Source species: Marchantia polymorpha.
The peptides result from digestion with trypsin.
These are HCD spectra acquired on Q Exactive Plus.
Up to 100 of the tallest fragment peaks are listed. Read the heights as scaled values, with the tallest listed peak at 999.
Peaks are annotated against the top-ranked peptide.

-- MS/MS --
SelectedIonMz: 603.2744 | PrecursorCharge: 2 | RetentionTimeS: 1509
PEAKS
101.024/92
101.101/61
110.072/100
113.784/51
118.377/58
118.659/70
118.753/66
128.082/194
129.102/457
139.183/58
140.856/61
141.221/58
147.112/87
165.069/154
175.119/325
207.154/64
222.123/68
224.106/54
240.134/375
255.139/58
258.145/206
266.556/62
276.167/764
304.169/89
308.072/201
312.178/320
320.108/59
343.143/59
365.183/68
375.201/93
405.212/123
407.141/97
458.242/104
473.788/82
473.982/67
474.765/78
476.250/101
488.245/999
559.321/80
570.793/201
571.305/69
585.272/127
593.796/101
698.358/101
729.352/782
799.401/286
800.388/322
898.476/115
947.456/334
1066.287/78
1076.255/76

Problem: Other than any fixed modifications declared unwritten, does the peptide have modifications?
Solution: Yes, report oxidation on M1 and carbamidomethylation on C2.

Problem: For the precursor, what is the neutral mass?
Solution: (m/z − 1.00728) × 2 = 1204.534 Da.

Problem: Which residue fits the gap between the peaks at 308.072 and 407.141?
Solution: Delta = 99.069; match: valine (V) (residue mass 99.068).

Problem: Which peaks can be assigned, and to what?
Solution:
- 110.072: immonium H
- 175.119: y1
- 308.072: b2
- 312.178: y2
- 343.143: b3-CH4SO
- 407.141: b3
- 585.272: y5
- 698.358: y6
- 799.401: y7
- 898.476: y8

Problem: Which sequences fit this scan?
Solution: M(ox)C(cam)VTLSADHR (prob. 0.99)
Apparently also in the isolation window: EKFAPASPSDR, charge 2, m/z 602.80; its peaks: b2 258.145, b3 405.212, b4 476.250, y7 729.352, y8 800.388, y9 947.456